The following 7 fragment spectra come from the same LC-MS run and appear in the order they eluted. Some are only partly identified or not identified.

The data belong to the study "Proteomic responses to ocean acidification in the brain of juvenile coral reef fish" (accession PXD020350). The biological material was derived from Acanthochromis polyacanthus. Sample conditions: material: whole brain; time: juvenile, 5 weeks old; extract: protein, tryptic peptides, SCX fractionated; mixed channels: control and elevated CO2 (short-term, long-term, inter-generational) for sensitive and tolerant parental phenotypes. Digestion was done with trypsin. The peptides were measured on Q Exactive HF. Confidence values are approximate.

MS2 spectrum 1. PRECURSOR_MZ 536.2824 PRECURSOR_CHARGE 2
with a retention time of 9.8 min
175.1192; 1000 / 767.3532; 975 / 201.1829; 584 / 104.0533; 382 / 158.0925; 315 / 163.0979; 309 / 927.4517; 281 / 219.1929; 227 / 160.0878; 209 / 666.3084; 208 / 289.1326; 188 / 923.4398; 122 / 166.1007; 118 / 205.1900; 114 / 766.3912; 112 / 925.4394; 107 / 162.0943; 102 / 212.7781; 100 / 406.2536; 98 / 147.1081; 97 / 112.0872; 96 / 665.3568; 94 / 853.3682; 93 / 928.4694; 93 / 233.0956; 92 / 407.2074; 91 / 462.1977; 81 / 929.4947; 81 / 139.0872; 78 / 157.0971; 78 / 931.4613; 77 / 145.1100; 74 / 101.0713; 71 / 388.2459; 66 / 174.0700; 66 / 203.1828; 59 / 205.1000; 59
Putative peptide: none found
Precursor neutral mass: 1070.550 Da

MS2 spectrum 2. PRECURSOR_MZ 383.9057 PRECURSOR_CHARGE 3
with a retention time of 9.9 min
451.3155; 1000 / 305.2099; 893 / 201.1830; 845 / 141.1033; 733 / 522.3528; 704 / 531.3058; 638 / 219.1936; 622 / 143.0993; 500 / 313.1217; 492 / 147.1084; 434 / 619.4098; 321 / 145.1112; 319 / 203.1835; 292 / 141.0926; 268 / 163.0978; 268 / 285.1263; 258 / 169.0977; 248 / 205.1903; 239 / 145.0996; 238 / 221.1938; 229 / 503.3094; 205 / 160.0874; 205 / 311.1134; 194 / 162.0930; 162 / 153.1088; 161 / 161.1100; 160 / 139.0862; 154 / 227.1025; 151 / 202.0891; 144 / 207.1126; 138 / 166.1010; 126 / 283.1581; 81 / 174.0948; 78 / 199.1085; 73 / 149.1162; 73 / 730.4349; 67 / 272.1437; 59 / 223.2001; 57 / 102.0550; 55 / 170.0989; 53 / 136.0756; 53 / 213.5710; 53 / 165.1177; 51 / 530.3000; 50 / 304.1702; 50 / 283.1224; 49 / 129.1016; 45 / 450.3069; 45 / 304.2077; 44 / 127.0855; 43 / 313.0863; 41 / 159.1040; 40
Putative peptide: no peptide assigned
Precursor neutral mass: 1148.695 Da

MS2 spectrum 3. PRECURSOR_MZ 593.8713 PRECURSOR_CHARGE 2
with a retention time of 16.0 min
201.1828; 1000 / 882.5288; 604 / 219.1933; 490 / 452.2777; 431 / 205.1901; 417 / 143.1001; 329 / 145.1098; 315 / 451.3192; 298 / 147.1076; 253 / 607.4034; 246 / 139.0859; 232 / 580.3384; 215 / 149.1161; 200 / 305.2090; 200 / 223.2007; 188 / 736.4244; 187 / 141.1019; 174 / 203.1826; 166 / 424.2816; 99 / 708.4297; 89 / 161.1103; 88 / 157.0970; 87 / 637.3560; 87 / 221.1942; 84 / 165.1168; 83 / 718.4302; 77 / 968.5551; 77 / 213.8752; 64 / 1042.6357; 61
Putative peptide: no confident match
Precursor neutral mass: 1185.728 Da

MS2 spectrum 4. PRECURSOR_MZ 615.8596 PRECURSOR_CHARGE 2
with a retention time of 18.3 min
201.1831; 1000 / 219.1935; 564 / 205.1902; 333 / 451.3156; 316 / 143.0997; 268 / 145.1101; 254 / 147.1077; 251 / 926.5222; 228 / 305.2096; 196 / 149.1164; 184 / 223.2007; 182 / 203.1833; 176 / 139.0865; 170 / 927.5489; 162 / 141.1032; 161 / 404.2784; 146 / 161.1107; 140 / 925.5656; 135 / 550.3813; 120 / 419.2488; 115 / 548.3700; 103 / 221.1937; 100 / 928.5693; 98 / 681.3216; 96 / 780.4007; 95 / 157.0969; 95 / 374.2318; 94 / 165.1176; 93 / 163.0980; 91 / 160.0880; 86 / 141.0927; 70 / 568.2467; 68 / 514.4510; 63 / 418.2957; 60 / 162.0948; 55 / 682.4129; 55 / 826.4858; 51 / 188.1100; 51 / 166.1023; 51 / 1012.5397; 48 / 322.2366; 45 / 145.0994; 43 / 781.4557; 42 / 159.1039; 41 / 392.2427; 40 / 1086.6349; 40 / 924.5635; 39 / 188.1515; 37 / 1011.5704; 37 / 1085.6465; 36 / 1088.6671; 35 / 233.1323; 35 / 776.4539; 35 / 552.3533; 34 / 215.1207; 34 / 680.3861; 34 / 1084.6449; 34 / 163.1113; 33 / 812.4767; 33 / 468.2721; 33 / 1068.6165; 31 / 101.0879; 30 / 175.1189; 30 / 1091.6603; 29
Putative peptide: no peptide assigned
Precursor neutral mass: 1229.705 Da

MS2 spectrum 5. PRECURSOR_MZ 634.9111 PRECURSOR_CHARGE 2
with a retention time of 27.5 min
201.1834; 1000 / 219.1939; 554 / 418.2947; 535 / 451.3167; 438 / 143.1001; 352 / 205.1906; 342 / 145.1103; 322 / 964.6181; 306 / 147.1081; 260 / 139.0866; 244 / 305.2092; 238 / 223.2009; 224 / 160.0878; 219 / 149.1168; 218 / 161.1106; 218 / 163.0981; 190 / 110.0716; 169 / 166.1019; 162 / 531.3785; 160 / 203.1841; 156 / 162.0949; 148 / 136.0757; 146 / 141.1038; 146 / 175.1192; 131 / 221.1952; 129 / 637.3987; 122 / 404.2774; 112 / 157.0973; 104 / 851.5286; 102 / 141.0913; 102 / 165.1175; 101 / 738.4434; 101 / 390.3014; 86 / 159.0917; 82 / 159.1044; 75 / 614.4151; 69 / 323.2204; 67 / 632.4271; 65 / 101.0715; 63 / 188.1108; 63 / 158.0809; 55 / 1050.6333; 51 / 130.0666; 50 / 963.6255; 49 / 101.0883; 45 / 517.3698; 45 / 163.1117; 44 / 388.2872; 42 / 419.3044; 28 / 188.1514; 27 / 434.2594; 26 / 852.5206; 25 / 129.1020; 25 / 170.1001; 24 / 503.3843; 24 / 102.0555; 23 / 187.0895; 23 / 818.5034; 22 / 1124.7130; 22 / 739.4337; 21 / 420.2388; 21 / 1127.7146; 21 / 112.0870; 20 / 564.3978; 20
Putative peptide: unassigned
Precursor neutral mass: 1267.808 Da

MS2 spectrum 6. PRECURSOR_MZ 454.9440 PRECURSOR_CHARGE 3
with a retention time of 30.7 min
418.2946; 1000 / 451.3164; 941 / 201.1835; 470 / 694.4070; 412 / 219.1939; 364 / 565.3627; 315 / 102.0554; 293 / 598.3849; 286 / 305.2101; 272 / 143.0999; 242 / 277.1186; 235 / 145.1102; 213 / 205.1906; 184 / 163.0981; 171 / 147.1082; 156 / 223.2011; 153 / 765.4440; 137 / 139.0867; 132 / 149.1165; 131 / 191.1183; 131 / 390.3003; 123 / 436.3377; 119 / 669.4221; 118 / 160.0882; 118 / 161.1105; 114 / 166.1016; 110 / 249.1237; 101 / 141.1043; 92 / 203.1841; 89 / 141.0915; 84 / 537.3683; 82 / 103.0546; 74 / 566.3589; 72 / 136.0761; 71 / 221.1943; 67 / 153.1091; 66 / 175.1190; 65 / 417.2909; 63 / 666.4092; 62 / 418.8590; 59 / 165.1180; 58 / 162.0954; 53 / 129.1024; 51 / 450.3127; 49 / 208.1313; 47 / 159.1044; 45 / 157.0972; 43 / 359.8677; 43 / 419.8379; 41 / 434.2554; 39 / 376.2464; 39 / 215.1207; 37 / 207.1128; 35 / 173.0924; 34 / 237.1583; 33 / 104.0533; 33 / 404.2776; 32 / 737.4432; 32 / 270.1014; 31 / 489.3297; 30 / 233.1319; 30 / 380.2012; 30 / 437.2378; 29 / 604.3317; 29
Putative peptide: no confident match
Precursor neutral mass: 1361.810 Da

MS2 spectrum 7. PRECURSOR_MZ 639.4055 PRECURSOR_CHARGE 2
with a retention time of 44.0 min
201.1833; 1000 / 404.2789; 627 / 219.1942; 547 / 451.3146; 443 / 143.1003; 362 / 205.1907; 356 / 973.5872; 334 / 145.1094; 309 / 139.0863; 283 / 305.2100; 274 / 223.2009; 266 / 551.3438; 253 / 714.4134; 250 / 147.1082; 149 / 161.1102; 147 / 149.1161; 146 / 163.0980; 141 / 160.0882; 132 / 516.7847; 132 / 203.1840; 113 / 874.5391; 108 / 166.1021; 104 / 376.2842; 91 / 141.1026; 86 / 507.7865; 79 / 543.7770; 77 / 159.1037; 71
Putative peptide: no confident match
Precursor neutral mass: 1276.796 Da